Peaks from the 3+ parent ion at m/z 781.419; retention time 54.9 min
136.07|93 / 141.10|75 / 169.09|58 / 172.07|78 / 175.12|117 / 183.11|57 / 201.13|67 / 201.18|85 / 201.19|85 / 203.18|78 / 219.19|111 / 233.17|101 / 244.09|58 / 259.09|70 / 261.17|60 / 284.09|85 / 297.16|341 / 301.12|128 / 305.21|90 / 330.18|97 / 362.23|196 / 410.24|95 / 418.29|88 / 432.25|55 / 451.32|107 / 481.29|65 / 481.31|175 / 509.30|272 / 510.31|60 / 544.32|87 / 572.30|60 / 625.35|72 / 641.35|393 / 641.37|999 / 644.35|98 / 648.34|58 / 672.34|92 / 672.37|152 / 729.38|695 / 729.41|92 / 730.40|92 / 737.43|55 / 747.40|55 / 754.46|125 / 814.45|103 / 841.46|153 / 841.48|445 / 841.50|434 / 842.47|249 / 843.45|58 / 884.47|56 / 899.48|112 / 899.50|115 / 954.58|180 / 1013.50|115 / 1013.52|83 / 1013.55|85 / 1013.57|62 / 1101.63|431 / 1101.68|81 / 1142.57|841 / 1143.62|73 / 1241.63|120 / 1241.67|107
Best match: [+304.2054]-GFYGIGNEVFLSLPAQLGR - 99%
Modifications: an iTRAQ 8-plex tag on the N-terminus; Chemical formula: C102[13C]7H168N27[15N]O29; Monoisotopic mass: 2341.2737 Da; Explained intensity: 61%; Protein match: L-lactate dehydrogenase (Ahy_A01g002839, A0A445ERK3); Observed mass: 2341.235 Da; Stretches of unproven order: A15-G18
Fragment annotation:
mz,ion
136.07,Y immonium
172.07,int. GN
175.12,y1
244.09,int. NE
297.16,int. PAQ
301.12,int. GNE
362.23,b1
410.24,int. LPAQ
481.31,a2
509.30,b2
544.32,y5
641.37,y6
672.37,b3
729.38,b4
737.43,y7-NH3
754.46,y7
841.48,y8
842.47,b5
899.50,b6
954.58,y9
1013.55,b7
1101.63,y10
1142.57,b8
1241.67,b9

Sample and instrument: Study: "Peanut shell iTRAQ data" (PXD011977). The specimen is from Arachis hypogaea. Recorded for this sample: run type: fraction series; material: shell; extract: high-pH reversed-phase peptide fraction; itraq channels: mixed treatment conditions. Digested with trypsin. MS instrument: TripleTOF 5600.